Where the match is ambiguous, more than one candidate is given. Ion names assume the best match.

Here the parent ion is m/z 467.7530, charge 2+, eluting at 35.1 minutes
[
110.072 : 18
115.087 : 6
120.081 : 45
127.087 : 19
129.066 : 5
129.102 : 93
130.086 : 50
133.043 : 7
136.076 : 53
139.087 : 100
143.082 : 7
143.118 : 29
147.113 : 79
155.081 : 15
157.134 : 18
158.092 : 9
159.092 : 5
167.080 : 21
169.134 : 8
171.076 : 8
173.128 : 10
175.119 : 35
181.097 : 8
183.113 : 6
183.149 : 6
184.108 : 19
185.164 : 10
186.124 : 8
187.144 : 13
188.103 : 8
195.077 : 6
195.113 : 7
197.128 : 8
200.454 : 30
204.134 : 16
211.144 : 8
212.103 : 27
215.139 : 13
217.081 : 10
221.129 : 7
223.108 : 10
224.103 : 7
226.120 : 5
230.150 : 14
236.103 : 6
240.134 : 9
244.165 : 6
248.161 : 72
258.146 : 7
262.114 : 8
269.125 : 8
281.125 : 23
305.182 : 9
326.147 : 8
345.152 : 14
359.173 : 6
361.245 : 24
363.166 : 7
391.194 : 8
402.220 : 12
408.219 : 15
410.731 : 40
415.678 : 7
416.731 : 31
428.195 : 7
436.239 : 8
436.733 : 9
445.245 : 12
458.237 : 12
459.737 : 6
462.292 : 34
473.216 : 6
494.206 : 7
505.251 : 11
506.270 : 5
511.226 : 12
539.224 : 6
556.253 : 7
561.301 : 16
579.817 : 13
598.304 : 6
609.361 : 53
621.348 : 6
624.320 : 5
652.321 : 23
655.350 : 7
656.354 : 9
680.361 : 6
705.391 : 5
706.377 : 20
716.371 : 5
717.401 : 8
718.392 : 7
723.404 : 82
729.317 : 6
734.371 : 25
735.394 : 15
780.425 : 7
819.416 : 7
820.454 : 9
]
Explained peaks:
- 147.113: y1+ +K
- 248.161: y2+ +T
- 361.245: y3+ +I
- 462.292: y4+ +T
- 609.361: y5+ +F
- 305.182: y5++
- 723.404: y6+ +N
- 820.454: y7+ +P
- 410.731: y7++
- 212.103: b2+ +[+57.0215]-GP
- 326.147: b3+ +N
- 473.216: b4+ +F
- 129.102: y1-H2O+
- 130.086: y1-NH3+
- 230.150: y2-H2O+
- 705.391: y6-H2O+
- 706.377: y6-NH3+
- 402.220: y7-NH3++
- 556.253: b5-H2O+
- 184.108: a2+
- 359.173: PNF internal
- 363.166: NFT internal
- 120.081: immonium F
Candidate peptides:
* [+57.0215]-GPNFTITK [80%]
Measured neutral mass: 933.491 Da

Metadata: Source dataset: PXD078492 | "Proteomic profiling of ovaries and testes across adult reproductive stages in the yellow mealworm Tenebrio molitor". Sample organism: Tenebrio molitor. Protein digestion was performed with trypsin. The instrument in this experiment was Q Exactive HF; ions were fragmented by HCD.